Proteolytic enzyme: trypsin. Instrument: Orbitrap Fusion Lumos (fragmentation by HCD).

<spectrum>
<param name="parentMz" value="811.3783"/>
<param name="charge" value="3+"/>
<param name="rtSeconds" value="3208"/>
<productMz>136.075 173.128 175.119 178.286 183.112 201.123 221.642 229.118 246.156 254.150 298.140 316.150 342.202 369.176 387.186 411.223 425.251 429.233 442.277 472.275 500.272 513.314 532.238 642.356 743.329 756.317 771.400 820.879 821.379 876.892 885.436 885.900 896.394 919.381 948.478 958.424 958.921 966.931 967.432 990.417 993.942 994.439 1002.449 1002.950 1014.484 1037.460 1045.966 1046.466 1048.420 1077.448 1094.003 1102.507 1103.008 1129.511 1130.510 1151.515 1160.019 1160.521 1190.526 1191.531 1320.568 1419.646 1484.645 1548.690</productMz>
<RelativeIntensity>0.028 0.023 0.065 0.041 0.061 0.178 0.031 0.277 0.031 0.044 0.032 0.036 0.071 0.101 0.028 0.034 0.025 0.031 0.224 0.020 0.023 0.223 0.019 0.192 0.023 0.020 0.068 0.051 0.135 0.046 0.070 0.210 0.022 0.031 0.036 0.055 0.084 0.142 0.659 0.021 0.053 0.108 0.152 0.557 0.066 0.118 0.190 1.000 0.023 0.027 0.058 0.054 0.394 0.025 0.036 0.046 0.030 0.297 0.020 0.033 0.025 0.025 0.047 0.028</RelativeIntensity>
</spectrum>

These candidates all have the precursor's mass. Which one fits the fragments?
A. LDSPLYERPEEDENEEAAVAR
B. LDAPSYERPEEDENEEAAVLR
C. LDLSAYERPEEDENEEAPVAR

Option C.

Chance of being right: 0.99
Peak annotations:
| m/z | ion |
|---|---|
| 229.12 | b2 |
| 442.28 | y4 |
| 513.31 | y5 |
| 642.36 | y6 |
| 1045.97 | y18²⁺ |
| 201.12 | a2 |
| 1002.45 | y17²⁺ |
| 966.93 | y16²⁺ |
| 1037.46 | y18-NH3²⁺ |
| 994.44 | y17-NH3²⁺ M+1 |
| 958.92 | y16-NH3²⁺ M+1 |
| 342.20 | b3 |
| 885.44 | y8 |
| 771.40 | y7 |
| 1014.48 | y9 |
| 175.12 | y1 |
| 958.42 | y16-NH3²⁺ |
| 1102.51 | y19²⁺ |
| 993.94 | y17-NH3²⁺ |
| 820.88 | y14²⁺ |
| 1484.65 | y13 |
| 876.89 | y15-NH3²⁺ |
| 1151.52 | y20-NH3²⁺ |
| 948.48 | b8 |
| 316.15 | int. DLS |
| 411.22 | b4-H2O |
| 298.14 | int. EAP |
| 221.64 | y4²⁺ |
| 246.16 | y2 |
| 429.23 | b4 |
| 1160.02 | y20²⁺ |
| 136.08 | Y immonium |
| 387.19 | int. DLSA |
| 425.25 | y4-NH3 |
| 1129.51 | y10 |
| 500.27 | b5 |
| 472.28 | a5 |